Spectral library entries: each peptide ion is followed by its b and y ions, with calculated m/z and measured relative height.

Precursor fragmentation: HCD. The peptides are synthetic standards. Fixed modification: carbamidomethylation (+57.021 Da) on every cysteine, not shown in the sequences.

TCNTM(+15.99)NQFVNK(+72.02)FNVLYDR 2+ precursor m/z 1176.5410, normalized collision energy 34
m/z 175.119 (I=100.0) y1+
m/z 453.209 (I=10.7) y3+
m/z 566.293 (I=29.8) y4+
m/z 926.473 (I=17.9) y7+
m/z 1240.632 (I=30.6) y9+
m/z 1339.700 (I=18.4) y10+
m/z 1486.769 (I=15.0) y11+

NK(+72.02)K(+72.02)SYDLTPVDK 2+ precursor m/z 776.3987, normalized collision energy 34
m/z 147.113 (I=42.3) y1+
m/z 262.140 (I=31.0) y2+
m/z 315.166 (I=68.6) b2+
m/z 458.261 (I=100.0) y4+
m/z 515.282 (I=30.2) b3+
m/z 559.309 (I=23.9) y5+
m/z 880.405 (I=8.8) b6+
m/z 950.483 (I=16.6) y8+
m/z 1037.515 (I=47.7) y9+
m/z 1237.631 (I=29.9) y10+

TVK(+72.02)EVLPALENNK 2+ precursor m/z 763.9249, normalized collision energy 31
m/z 147.113 (I=26.6) y1+
m/z 201.123 (I=24.8) b2+
m/z 261.156 (I=11.7) y2+
m/z 375.199 (I=9.1) y3+
m/z 393.211 (I=17.0) y7++
m/z 401.239 (I=32.1) b3+
m/z 504.241 (I=26.2) y4+
m/z 512.308 (I=2.4) b9++
m/z 530.282 (I=15.3) b4+
m/z 617.325 (I=11.1) y5+
m/z 629.350 (I=16.9) b5+
m/z 663.867 (I=5.5) y11++
m/z 688.362 (I=14.4) y6+
m/z 713.401 (I=1.7) y12++
m/z 742.435 (I=3.2) b6+
m/z 785.415 (I=100.0) y7+
m/z 898.499 (I=42.5) y8+
m/z 997.568 (I=20.5) y9+
m/z 1126.610 (I=26.2) y10+
m/z 1266.694 (I=0.7) b11+
m/z 1326.726 (I=5.7) y11+

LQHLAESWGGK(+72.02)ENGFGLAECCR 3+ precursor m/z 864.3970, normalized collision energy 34
m/z 175.119 (I=84.9) y1+
m/z 242.150 (I=23.0) b2+
m/z 379.209 (I=94.4) b3+
m/z 492.293 (I=37.8) b4+
m/z 563.330 (I=42.8) b5+
m/z 692.373 (I=65.2) b6+
m/z 779.405 (I=29.9) b7+
m/z 965.484 (I=33.0) b8+
m/z 1022.505 (I=18.0) b9+
m/z 1079.527 (I=22.6) b10+
m/z 1183.498 (I=100.0) y10+
m/z 1279.643 (I=21.7) b11+
m/z 1408.686 (I=11.5) b12+